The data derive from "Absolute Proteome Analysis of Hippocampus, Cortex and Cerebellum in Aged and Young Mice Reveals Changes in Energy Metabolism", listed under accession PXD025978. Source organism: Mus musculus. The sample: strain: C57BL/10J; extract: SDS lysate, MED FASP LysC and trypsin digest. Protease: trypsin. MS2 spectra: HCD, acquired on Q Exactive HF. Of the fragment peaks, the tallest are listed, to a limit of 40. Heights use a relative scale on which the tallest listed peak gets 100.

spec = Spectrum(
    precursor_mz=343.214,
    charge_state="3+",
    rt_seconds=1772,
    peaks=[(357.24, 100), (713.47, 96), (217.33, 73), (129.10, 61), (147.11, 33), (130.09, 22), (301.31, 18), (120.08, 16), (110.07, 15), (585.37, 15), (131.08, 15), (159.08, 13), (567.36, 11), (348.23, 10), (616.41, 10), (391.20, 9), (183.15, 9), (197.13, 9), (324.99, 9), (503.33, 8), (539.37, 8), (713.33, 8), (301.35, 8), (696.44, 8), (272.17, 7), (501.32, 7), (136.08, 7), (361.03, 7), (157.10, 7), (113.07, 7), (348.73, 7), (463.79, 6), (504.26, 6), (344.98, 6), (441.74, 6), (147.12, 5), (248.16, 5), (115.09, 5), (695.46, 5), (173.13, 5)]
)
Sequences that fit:
* TGGVPIRTVK (high, 99%)
Chemical formula: C45H82N14O13; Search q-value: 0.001; Protein match: Regulator of G-protein signaling 6 (Rgs6, Q9Z2H2); Residues: 41-50; Neutral mass: 1026.620 Da; Order not fixed by the main ion series: G3-V4, R7-V9
Fragment ions:
  129.10 y1-H2O
  130.09 y1-NH3
  131.08 a2
  147.11 y1
  157.10 internal GV
  159.08 b2
  197.13 internal VP
  348.23 y6-H2O²⁺
  357.24 y6²⁺
  463.79 y9²⁺
  503.33 y4
  567.36 internal PIRTV
  616.41 y5
  695.46 y6-H2O
  696.44 y6-NH3
  713.47 y6